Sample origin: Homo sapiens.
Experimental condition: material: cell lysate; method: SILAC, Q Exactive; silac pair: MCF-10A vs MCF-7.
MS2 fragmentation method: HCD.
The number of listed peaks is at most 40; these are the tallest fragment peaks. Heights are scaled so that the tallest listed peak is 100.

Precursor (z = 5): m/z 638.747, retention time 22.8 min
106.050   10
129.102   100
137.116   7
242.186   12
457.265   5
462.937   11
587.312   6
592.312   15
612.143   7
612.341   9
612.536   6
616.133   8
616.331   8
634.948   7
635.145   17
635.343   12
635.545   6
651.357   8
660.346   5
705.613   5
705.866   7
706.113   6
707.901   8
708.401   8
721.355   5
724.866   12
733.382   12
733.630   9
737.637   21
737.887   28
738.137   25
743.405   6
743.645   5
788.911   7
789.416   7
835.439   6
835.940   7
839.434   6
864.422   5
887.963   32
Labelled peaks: y1 +S 106.050 | y11++ 660.346 | y12++ +E 724.866 | y13++ +K 788.911 | y14++ +T 839.434 | y15++ +P 887.963 | y15+++ 592.312 | b2 +LK 242.186 | b11++ 651.357 | b12++ +L 707.901 | prec-H2O^5 634.948 | prec-NH3^5 635.145 | prec-NH3^5 13C 635.343 | prec-NH3^5 13C2 635.545 | b12++ 13C 708.401 | y13++ 13C 789.416
Interpretation: LKKTETQEKNTLPTKETIEQEKRSEIS at M+1
Confidence in the match: strong
PTMs: none; Elemental formula: C135H234N38O50; Theoretical neutral mass: 3187.6936 Da; Intensity explained: 35%; Source protein: Thymosin beta-10 (TMSB10, P63313); Protein positions: 18-44; Protein's organism: Homo sapiens; Measured neutral mass: 3188.699 Da (M+1 peak)